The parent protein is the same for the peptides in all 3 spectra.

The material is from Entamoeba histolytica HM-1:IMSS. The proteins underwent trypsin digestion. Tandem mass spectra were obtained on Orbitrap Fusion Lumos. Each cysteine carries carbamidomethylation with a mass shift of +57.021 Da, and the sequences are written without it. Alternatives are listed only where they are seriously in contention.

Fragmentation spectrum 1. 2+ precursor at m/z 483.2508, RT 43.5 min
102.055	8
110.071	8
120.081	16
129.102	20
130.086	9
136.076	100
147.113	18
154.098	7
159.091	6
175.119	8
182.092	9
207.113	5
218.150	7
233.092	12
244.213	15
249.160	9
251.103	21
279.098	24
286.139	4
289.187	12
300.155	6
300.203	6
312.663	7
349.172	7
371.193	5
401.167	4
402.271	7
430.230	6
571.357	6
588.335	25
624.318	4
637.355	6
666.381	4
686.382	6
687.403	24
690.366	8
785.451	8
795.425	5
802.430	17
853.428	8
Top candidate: YDVGEIAAK, confident, 99%
Fragment annotation:
- 147.113: y1 +K
- 218.150: y2 +A
- 289.187: y3 +A
- 402.271: y4 +I
- 588.335: y6 +GE
- 687.403: y7 +V
- 802.430: y8 +D
- 279.098: b2 +YD
- 129.102: y1-H2O
- 130.086: y1-NH3
- 251.103: a2
- 286.139: int VGE
- 300.155: int GEI
- 371.193: int GEIA
- 401.167: int DVGE
- 102.055: imm E
- 136.076: imm Y

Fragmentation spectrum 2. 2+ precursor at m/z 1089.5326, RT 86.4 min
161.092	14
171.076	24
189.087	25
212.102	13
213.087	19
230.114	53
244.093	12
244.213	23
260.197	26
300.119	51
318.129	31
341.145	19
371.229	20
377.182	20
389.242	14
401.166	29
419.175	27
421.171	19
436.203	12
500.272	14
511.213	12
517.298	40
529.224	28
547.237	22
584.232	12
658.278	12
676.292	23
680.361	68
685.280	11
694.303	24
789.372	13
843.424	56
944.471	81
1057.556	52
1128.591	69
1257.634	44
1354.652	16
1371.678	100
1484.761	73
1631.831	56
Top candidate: TSETQFLNEALTYYQEIK, confident, 99%
Fragment annotation:
- 260.197: y2 +IK
- 389.242: y3 +E
- 517.298: y4 +Q
- 680.361: y5 +Y
- 843.424: y6 +Y
- 944.471: y7 +T
- 1057.556: y8 +L
- 1128.591: y9 +A
- 1257.634: y10 +E
- 1371.678: y11 +N
- 1484.761: y12 +L
- 1631.831: y13 +F
- 189.087: b2 +TS
- 318.129: b3 +E
- 419.175: b4 +T
- 547.237: b5 +Q
- 694.303: b6 +F
- 371.229: y3-H2O
- 500.272: y4-NH3
- 1354.652: y11-NH3
- 171.076: b2-H2O
- 300.119: b3-H2O
- 401.166: b4-H2O
- 529.224: b5-H2O
- 676.292: b6-H2O
- 789.372: b7-H2O
- 161.092: a2
- 212.102: int TQ-H2O
- 230.114: int TQ
- 244.093: int NE
- 377.182: int TQF
- 421.171: int YQE
- 584.232: int YYQE

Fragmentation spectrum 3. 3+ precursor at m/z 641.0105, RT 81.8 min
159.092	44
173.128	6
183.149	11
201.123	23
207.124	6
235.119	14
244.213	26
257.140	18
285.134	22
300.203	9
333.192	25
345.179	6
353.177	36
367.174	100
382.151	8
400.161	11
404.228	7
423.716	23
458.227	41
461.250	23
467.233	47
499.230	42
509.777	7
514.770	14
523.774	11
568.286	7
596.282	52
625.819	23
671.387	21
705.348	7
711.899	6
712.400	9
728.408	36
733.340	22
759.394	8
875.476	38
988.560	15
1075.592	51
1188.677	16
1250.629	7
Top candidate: HFDVPHLSLFGPIGAWK, confident, 99%
Fragment annotation:
- 333.192: y2 +WK
- 404.228: y3 +A
- 461.250: y4 +G
- 671.387: y6 +PI
- 728.408: y7 +G
- 875.476: y8 +F
- 988.560: y9 +L
- 1075.592: y10 +S
- 1188.677: y11 +L
- 711.899: y13++ +PH
- 285.134: b2 +HF
- 400.161: b3 +D
- 499.230: b4 +V
- 596.282: b5 +P
- 733.340: b6 +H
- 367.174: b6++
- 423.716: b7++ +L
- 467.233: b8++ +S
- 523.774: b9++ +L
- 1250.629: b11 +FG
- 625.819: b11++
- 759.394: b14++ +PIG
- 382.151: b3-H2O
- 458.227: b8-H2O++
- 514.770: b9-H2O++
- 257.140: a2
- 568.286: a5
- 705.348: a6
- 173.128: int LS-CO
- 201.123: int LS
- 207.124: int PH-CO
- 235.119: int PH
- 159.092: imm W
- 712.400: y13++ isotope

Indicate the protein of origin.
Protein SCAI (EHI_186790, C4LVP6).

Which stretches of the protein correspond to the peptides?
YDVGEIAAK (81-89), TSETQFLNEALTYYQEIK (101-118), HFDVPHLSLFGPIGAWK (382-398).

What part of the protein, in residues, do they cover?
Of the 559 residues in the protein, the peptides cover 44, or 8%.